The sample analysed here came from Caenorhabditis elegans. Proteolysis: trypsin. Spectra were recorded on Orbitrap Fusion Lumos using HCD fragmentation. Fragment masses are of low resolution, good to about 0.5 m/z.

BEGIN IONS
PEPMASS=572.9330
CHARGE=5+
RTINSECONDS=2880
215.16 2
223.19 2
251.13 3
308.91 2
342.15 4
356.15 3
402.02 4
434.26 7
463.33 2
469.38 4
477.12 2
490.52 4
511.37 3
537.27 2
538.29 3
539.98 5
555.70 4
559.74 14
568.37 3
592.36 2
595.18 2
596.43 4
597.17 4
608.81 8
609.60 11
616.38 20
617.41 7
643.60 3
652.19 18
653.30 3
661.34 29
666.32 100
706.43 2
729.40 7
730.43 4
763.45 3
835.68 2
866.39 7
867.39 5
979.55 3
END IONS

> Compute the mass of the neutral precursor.
With 1.00728 as the proton mass, (m/z − 1.00728) × 5 = 2859.629 Da.

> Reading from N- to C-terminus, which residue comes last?
Arginine (R)

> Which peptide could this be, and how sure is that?
RAQLVLIAHDVNPLEIVLHLPALC[Carbamidomethyl]R (confidence 0.99)

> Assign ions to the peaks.
ion	m/z
b3	356.15
b4	469.38
b10++	559.74
b5	568.37
y10++	596.43
b11++	608.81
y5	616.38
y5 13C	617.41
y11++	661.34
y17+++ or b12++	666.32
y6	729.40
y6 13C	730.43
y7	866.39
y7 13C	867.39
y8	979.55

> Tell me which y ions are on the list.
y5, y6, y7, y8, y10 and y11.

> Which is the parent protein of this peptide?
Large ribosomal subunit protein eL8 (rpl-7A, Q966C6), residues 152 to 176.

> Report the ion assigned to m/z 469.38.
You are looking at b4 at m/z 469.38, which corresponds to the first 4 residues (RAQL), charge 1+.

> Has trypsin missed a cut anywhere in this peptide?
1 left uncut: after R1.